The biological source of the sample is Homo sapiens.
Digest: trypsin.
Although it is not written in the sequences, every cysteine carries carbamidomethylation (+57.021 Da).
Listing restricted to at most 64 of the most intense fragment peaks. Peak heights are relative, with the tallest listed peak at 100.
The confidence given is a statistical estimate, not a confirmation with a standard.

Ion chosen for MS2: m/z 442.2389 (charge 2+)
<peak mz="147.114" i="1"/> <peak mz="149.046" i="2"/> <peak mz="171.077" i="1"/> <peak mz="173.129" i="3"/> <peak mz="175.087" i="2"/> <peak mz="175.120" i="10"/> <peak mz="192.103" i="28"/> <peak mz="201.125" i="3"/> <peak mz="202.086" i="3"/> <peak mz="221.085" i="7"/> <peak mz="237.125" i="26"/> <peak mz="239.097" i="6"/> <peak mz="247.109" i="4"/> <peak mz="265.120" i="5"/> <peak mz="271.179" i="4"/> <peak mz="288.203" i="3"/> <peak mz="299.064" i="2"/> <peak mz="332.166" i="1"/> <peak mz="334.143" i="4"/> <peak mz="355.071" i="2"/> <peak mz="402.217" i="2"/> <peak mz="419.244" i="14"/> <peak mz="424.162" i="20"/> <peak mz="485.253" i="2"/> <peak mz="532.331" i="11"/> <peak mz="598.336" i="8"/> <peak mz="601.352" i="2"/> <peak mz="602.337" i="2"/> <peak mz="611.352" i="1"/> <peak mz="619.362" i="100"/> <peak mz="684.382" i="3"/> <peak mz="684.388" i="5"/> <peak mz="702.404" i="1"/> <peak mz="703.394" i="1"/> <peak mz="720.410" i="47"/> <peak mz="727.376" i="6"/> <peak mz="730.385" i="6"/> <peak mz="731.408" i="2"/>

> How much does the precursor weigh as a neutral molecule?
It comes to 882.463 Da, via (m/z − 1.00728) × 2.

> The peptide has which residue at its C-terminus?
Arginine, symbol R.

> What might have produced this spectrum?
#1 YTSLMLR 0.99

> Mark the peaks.
y1 (175.120) | y2 (288.203) | y3 (419.244) | y4 (532.331) | y5 (619.362) | y6 (720.410) | b2 (265.120) | y2-NH3 (271.179) | y3-NH3 (402.217) | y5-H2O (601.352) | y5-NH3 (602.337) | y6-H2O (702.404) | y6-NH3 (703.394) | b2-H2O (247.109) | b3-H2O (334.143) | a2 (237.125) | int. SL-CO (173.129) | int. SL (201.125) | int. SLM (332.166)

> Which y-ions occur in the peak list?
y1, y2, y3, y4, y5 and y6.

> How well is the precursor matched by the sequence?
The m/z calculates to 442.2389, so the error is -0.1 ppm.

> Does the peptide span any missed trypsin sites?
No site was missed.

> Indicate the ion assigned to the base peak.
It is y5 at m/z 619.362: the last 5 residues (SLMLR), charge 1+.